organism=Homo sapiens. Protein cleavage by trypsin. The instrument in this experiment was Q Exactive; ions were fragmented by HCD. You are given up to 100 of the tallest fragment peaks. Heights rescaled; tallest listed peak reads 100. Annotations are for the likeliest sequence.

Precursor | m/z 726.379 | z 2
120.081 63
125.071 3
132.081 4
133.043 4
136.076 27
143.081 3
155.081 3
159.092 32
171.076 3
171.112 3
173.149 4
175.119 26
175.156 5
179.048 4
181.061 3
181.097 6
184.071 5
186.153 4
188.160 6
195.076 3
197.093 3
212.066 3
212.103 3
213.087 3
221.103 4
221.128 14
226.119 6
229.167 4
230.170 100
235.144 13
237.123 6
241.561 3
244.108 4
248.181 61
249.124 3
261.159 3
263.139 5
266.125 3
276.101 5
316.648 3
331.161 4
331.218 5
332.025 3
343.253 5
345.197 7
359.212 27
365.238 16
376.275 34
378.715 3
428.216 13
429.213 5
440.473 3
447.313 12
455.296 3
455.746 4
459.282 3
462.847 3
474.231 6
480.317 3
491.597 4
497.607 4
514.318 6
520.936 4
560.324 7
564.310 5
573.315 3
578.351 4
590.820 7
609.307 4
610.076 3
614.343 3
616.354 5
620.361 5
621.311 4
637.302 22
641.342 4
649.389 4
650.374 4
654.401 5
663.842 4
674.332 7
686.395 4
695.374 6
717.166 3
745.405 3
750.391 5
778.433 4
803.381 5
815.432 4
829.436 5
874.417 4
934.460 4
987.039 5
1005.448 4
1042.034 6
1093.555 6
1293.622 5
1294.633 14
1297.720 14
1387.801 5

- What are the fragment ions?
  * 376.275 = y1 +K[TMT6plex]
* 447.313 = y2 +A
* 578.351 = y3 +M
* 649.389 = y4 +A
* 778.433 = y5 +E
* 1093.555 = y7 +WE
* 359.212 = b1 +[TMT6plex]-E
* 674.332 = b3 +WE
* 803.381 = b4 +E
* 874.417 = b5 +A
* 1005.448 = b6 +M
* 331.218 = a1
* 159.092 = immonium W
* 230.170 = cleaved tag

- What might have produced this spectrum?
  [TMT6plex]-EWEEAMAK[TMT6plex]
Certainty: highly likely
Other possibilities: none

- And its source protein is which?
  LIM domain only protein 7 (LMO7, Q8WWI1), residues 1103 to 1110.